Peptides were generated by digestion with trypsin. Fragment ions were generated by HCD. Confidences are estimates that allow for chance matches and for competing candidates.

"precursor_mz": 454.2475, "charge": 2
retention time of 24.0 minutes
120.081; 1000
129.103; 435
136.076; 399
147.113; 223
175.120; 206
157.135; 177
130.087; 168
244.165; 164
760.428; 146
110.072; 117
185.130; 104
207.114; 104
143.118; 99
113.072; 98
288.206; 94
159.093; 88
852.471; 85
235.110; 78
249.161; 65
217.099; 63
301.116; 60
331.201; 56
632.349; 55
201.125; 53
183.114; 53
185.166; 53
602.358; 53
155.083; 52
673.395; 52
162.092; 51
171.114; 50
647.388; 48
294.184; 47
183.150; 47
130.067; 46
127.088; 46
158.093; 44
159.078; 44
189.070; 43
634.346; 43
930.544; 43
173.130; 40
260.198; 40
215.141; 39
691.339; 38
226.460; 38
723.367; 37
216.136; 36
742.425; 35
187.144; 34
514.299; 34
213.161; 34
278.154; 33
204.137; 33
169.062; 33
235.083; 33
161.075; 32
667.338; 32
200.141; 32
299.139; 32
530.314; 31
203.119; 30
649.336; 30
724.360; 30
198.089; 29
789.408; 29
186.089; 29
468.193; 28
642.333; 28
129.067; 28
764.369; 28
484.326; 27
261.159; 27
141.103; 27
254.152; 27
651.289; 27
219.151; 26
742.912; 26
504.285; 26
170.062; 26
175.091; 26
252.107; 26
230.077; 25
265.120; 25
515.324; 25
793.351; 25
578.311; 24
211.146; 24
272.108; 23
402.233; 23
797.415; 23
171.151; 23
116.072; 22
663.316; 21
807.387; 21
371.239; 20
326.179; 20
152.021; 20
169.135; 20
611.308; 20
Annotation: y1 (147.11); y2 (244.17); y3 (331.20); y5 (515.32); y6 (602.36); y7 (673.40); y8 (760.43); b2 (235.11); y1-H2O (129.10); y1-NH3 (130.09); y5-H2O(2+) (249.16); b2-H2O (217.10); a2 (207.11); a3 (278.15); Imm-F (120.08)
Best candidate: FSASLASPK, 99%
Molecular formula: C41H66N10O13 | Monoisotopic mass: 906.4811 Da | Share of listed intensity explained: 40% | Measured neutral mass: 906.480 Da | Order not shown by the fragments: L5-A6